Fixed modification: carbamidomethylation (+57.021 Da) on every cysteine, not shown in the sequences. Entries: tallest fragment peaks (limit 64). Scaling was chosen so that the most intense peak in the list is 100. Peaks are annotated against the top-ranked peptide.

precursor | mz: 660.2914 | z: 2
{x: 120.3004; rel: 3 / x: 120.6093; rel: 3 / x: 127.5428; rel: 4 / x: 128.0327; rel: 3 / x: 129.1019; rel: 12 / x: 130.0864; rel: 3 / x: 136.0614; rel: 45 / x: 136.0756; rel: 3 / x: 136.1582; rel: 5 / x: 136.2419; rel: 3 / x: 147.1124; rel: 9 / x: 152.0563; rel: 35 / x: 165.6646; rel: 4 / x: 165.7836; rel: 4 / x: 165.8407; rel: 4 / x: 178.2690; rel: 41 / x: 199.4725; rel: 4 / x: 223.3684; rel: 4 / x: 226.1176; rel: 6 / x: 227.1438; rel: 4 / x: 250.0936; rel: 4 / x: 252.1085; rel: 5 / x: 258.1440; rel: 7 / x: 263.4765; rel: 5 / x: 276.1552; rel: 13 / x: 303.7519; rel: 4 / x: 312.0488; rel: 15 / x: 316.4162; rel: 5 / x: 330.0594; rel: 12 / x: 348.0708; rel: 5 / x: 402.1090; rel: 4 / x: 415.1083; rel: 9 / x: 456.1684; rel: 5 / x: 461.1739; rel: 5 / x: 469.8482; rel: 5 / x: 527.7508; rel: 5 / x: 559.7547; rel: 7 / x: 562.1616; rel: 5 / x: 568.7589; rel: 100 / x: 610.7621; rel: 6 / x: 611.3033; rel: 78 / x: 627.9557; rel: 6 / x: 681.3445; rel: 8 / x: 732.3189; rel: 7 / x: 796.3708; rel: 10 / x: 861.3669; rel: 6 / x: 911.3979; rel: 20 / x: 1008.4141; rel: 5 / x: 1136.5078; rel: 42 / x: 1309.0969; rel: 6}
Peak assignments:
y1 +K 147.11
y2 +E 276.16
y5 +LYE 681.34
y6 +D 796.37
y7 +D 911.40
y1-H2O 129.10
y1-NH3 130.09
y2-H2O 258.14
precursor-H3PO4++ 611.30
immonium Y 136.08
Suggested sequence: IS[Phospho]KDDLYEEK, 0.99
Monoisotopic mass: 1318.5694 Da
Precursor mass error: -0.9 ppm
Bonds covered: 5 of 9
Neutral mass: 1318.568 Da
Residues the ladder does not order: I1-K3, L6-E8

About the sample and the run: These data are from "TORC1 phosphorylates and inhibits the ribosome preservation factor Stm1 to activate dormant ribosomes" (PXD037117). The study's record names Saccharomyces cerevisiae and Homo sapiens. Sample conditions: extract: phosphopeptides (Fe(III)-IMAC enrichment). Instrument used: Orbitrap Fusion Lumos.